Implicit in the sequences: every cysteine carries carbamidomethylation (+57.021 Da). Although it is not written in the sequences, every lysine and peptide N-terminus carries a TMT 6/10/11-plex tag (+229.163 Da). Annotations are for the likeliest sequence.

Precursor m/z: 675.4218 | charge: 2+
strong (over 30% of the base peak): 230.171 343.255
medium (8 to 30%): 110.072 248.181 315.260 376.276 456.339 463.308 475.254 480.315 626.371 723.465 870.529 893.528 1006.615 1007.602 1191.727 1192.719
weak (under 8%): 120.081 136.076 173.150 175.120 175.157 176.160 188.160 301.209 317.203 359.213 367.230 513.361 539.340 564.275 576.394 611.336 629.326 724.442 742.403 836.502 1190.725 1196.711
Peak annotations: 110.072: imm. H, 120.081: imm. F, 230.171: tag ion, 315.260: a1, 343.255: b1, 376.276: y1, 463.308: y2, 480.315: b2, 576.394: y3, 723.465: y4, 870.529: y5
Sequence: IHFFLSK
Estimated confidence: very high, 99%
Alternatives: none
Formula: C61[13C]8H106N12[15N]2O13
Error: +1.3 ppm
Intensity explained: 54%
Cleavages seen: 6 of 6
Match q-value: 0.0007
Source protein: Protein DEK (DEK, P35659)
Precursor neutral mass: 1348.829 Da
Residues the ladder does not order: none

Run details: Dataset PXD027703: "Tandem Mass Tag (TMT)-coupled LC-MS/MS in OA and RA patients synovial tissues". Derived from Homo sapiens. Sample conditions: run type: fraction series; material: synovial tissue; mixed groups: rheumatoid arthritis pools and osteoarthritis pools; extract: high pH reversed-phase peptide fraction. The digesting enzyme was trypsin. MS instrument: Q Exactive | fragmentation: HCD.